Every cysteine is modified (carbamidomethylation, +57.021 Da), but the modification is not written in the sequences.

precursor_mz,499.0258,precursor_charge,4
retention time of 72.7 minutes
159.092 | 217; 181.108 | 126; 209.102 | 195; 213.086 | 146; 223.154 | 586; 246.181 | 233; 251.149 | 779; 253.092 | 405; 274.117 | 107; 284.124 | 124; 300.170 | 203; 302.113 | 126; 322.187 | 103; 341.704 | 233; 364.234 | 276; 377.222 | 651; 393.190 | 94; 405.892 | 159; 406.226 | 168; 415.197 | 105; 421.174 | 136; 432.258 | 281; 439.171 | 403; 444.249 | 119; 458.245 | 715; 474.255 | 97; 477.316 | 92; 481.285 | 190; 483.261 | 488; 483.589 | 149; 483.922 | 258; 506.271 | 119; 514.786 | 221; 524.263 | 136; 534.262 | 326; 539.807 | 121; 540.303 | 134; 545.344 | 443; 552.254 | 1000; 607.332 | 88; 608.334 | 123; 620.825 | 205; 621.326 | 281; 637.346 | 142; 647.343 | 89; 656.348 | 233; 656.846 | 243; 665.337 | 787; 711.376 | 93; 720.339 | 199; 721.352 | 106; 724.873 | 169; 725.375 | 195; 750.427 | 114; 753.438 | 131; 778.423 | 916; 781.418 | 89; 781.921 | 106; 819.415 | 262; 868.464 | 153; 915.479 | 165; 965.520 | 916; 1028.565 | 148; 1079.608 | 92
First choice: HDWLILHIPDAHLWVK 99%
Molecular formula: C97H141N25O21
Calculated monoisotopic mass: 1992.0734 Da
Precursor mass error: +0.4 ppm
Explained intensity: 93%
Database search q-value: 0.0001
Species: Mus musculus
Observed mass: 1992.074 Da
Matched peaks: 159.092 = imm(W) | 181.108 = internal AH-CO | 209.102 = internal AH | 213.086 = internal PD | 223.154 = internal LH-CO | 246.181 = y2+ | 251.149 = internal LH | 253.092 = b2+ | 274.117 = internal DW-CO | 284.124 = internal PDA | 300.170 = internal WL | 302.113 = internal DW | 322.187 = internal AHL | 341.704 = y5++ | 364.234 = internal ILH | 377.222 = y6++ | 405.892 = y10+++ | 406.226 = y10+++ iso1 | 415.197 = internal DWL | 432.258 = y3+ | 439.171 = b3+ | 458.245 = b7++ | 474.255 = y8-H2O++ | 477.316 = internal LILH | 481.285 = y12+++ | 483.261 = y8++ | 483.589 = b12+++ | 483.922 = b12+++ iso1 | 514.786 = b8++ | 524.263 = a4+ | 534.262 = internal PDAHL | 539.807 = y9++ | 540.303 = y9++ iso1 | 545.344 = y4+ | 552.254 = b4+ | 608.334 = y10++ | 620.825 = b10++ | 621.326 = b10++ iso1 | 637.346 = a5+ | 647.343 = b11-H2O++ | 656.348 = b11++ | 656.846 = b11++ iso1 | 665.337 = b5+ | 720.339 = internal PDAHLW | 724.873 = b12++ | 725.375 = b12++ iso1 | 750.427 = a6+ | 753.438 = y6+ | 778.423 = b6+ | 781.418 = b13++ | 781.921 = b13++ iso1 | 868.464 = y7+ | 915.479 = b7+ | 965.520 = y8+ | 1028.565 = b8+

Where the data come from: Species: Mus musculus. Conditions of this sample: material: tibialis anterior muscle (pooled); extract: diGly (K-ε-GG) ubiquitin remnant peptide enrichment. Enzymatic digestion was performed using trypsin. Which instrument and fragmentation? Orbitrap Fusion Lumos and HCD.